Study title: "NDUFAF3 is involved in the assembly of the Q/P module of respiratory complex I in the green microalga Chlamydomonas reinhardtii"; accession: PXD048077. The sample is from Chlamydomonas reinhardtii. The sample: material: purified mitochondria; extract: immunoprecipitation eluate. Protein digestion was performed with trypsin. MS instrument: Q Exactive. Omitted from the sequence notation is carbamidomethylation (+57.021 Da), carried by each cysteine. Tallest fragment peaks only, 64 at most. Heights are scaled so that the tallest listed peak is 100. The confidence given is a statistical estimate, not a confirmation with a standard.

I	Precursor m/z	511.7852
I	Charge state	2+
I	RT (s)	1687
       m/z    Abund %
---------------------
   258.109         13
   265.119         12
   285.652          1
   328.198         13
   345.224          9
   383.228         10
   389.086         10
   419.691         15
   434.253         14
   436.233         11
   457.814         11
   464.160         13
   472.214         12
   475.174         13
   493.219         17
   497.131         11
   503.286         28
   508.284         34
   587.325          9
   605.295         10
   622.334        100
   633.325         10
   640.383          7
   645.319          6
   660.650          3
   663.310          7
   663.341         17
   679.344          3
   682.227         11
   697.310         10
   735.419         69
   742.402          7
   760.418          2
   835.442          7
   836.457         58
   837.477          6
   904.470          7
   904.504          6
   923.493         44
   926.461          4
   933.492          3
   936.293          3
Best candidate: VSTINYLGR
Estimated probability: 0.99
Next best: none in contention
Formula: C45H75N13O14; Mass error: +0.2 ppm; Residues the ladder does not order: L7-R9
What each peak is: 345.224 = y3 | 508.284 = y4 | 622.334 = y5 | 735.419 = y6 | 836.457 = y7 | 923.493 = y8 | 328.198 = y3-NH3 | 605.295 = y5-NH3 | 383.228 = b4-H2O